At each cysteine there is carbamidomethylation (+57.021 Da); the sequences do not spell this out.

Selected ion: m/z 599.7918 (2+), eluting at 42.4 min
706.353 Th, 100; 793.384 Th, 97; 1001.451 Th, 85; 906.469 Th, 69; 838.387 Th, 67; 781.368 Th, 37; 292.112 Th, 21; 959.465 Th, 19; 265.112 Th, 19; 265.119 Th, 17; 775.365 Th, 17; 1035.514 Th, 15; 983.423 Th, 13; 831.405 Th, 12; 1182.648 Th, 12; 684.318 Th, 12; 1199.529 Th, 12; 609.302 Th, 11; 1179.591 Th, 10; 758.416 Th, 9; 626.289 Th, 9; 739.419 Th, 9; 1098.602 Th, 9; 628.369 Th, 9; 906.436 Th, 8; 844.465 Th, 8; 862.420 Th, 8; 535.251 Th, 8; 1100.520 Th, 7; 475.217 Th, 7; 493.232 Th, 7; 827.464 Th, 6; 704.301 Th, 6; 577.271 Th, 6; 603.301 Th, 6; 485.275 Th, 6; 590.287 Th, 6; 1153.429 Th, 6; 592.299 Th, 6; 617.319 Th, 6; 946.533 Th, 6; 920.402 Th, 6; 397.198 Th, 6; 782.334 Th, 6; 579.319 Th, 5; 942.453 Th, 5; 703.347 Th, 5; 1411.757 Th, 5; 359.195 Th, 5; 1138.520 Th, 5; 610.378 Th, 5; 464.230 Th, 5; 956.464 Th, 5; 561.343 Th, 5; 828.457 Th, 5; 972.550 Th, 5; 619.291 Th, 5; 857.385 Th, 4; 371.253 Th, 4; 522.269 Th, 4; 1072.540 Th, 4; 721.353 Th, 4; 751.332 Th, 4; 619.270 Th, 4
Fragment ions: 522.269: y4 | 609.302: y5 +S | 706.353: y6 +P | 793.384: y7 +S | 397.198: y7 2+ | 906.469: y8 +I | 1035.514: y9 +E | 493.232: b4 | 590.287: b5 +P | 775.365: y7-H2O | 475.217: b4-H2O | 265.119: a2
Match: YEISPSFAER [99%]
Modified residues: none; Theoretical neutral mass: 1197.5666 Da; Precursor mass error: +2.0 ppm; Bonds covered: 6 of 9; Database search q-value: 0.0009; Precursor neutral mass: 1197.569 Da

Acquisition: The sample derives from Adineta vaga. Soluble protein extraction by Dounce lysis, dialysis, FASP tryptic digestion, nanoUHPLC (C18 25 cm) on timsTOF Pro (Bruker) nanoLC-MS/MS. Experimental condition: material: whole animal soluble protein extract. The proteins had been digested by trypsin. Instrument: timsTOF Pro.